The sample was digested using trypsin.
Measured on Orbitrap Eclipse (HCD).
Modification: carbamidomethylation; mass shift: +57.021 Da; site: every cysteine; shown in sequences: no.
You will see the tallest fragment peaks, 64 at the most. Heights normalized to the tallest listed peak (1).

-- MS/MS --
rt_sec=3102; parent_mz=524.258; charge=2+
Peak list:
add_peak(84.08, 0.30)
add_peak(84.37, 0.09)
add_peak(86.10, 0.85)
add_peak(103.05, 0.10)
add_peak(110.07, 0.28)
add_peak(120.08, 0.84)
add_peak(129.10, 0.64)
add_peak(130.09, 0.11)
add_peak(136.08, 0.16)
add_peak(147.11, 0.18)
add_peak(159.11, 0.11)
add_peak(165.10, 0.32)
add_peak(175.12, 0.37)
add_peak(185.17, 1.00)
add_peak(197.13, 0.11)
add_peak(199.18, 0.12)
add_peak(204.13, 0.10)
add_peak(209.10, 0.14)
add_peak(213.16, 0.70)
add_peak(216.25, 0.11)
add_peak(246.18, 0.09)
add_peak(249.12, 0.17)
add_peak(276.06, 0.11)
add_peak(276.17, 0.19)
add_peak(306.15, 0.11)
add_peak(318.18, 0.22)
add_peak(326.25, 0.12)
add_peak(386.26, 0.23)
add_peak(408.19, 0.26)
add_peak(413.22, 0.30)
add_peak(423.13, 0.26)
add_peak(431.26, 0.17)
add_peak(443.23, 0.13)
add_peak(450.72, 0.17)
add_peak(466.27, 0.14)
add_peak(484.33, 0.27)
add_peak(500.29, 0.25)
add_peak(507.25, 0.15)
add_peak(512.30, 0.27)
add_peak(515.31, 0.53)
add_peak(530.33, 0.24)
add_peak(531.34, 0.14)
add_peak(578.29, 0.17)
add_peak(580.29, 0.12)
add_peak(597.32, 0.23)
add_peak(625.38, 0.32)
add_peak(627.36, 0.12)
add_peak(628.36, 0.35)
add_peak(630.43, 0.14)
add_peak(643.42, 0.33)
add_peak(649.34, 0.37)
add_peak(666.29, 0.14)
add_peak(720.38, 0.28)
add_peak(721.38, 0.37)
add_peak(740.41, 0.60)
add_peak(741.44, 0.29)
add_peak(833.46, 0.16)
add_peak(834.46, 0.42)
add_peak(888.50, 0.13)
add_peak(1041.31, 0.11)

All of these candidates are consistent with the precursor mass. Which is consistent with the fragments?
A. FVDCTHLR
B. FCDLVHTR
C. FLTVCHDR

The answer is B, FCDLVHTR. Series b and y, matched ions: 2 for A, 8 for B and 2 for C.

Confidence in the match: 99%
Marked peaks: 86.10 (imm L/I), 110.07 (imm H), 120.08 (imm F), 175.12 (y1), 276.17 (y2), 413.22 (y3), 423.13 (b3), 450.72 (y7++), 512.30 (y4), 625.38 (y5), 740.41 (y6)